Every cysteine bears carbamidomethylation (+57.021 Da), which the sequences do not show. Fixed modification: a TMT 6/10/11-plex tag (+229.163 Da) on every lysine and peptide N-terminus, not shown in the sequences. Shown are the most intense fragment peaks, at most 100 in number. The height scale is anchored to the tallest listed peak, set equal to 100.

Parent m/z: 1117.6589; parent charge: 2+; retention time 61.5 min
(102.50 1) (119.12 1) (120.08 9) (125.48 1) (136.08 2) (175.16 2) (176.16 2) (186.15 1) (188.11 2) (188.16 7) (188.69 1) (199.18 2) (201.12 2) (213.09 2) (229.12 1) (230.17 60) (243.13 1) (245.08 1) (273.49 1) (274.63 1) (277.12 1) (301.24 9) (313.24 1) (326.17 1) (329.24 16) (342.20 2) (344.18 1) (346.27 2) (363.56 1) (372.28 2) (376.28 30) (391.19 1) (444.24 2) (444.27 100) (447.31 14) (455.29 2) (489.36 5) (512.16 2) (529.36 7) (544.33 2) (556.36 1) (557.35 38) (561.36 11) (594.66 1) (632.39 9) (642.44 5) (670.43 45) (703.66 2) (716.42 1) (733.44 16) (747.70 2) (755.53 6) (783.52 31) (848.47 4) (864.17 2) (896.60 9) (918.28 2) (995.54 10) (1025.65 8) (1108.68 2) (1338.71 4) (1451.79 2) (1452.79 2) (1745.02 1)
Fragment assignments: Imm-F = 120.08, int DI-CO = 201.12, int DI = 229.12, intact tag = 230.17, int IE = 243.13, a1+ = 301.24, int IET-H2O = 326.17, b1+ = 329.24, int DIL = 342.20, int IET = 344.18, y1+ = 376.28, b2+ = 444.27, y2+ = 447.31, int DILL = 455.29, a3+ = 529.36, y3-NH3+ = 544.33, b3+ = 557.35, y3+ = 561.36, y4+ = 632.39, a4+ = 642.44, b4+ = 670.43, y5-NH3+ = 716.42, y5+ = 733.44, a5+ = 755.53, b5+ = 783.52, y6+ = 848.47, b6+ = 896.60, y7+ = 995.54, b7+ = 1025.65, b8-H2O+ = 1108.68, y10+ = 1338.71, y11+ = 1451.79, y11+ isotope = 1452.79
Best candidate: VDILLIETIFDTANAK [confident, 99%]
Formula: C97[13C]8H174N20[15N]2O30
Theoretical neutral mass: 2233.2975 Da
Mass error: +2.6 ppm
Intensity explained: 89%
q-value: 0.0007
Protein match: Methionine synthase (Mtr, A6H5Y3)
Species: Mus musculus
Precursor neutral mass: 2233.303 Da
Order not fixed by the main ion series: T8-I9

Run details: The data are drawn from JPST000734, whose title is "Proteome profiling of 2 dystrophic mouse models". Sample organism: Mus musculus. Sample details: strain: C57BL/6 background; material: tibialis anterior muscle; health: mixed: healthy and Duchenne muscular dystrophy models; multiplexed genotypes: wild type, mdx, mdx52 (3 mice each); fraction: IEF fraction 17. For digestion, trypsin was used. For these measurements the instrument was Q Exactive and fragmentation was done by HCD.